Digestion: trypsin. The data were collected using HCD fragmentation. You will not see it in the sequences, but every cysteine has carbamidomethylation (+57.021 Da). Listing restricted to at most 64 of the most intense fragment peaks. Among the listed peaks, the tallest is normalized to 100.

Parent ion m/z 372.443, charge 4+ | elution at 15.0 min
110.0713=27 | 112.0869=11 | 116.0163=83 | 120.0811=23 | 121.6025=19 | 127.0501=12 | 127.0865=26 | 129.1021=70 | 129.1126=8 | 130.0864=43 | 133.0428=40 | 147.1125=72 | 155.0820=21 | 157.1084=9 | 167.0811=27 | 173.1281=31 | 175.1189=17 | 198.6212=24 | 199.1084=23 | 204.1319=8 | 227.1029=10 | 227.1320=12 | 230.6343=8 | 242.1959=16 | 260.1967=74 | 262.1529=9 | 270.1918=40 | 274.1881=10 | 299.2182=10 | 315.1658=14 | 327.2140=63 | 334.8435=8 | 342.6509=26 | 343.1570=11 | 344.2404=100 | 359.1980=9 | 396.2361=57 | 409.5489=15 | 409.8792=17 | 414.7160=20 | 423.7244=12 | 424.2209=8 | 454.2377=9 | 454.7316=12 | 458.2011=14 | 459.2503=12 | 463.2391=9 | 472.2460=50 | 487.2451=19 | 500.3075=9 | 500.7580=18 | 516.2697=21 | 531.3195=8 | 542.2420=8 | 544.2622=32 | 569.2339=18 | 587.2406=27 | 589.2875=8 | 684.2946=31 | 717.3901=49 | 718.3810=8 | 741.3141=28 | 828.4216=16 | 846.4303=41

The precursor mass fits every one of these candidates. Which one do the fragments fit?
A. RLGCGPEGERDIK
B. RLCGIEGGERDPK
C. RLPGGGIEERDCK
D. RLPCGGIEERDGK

Choose A, RLGCGPEGERDIK. b and y ions that find a matching peak: 14 for A, 5 for B, 2 for C and 5 for D.

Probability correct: 90%
Fragment annotation: 112.09 imm(R-NH3), 127.09 b(2)-NH3 2+, 129.10 y(1)-H2O, 129.11 a(1), 130.09 y(1)-NH3, 133.04 imm(C(cam)), 147.11 y(1), 155.08 int GP, 199.11 int PE-CO, 227.10 int PE, 242.20 a(2), 260.20 y(2), 270.19 b(2), 299.22 a(3), 315.17 y(8) 3+, 327.21 b(3), 359.20 y(6) 2+, 414.72 y(7)-H2O 2+, 423.72 y(7) 2+, 458.20 int GERD, 459.25 a(4), 463.24 y(8)-H2O 2+, 472.25 y(8) 2+, 487.25 b(4), 500.76 y(9) 2+, 516.27 a(5), 531.32 y(4), 544.26 b(5), 684.29 int PEGERD, 717.39 y(6), 828.42 y(7)-H2O, 846.43 y(7)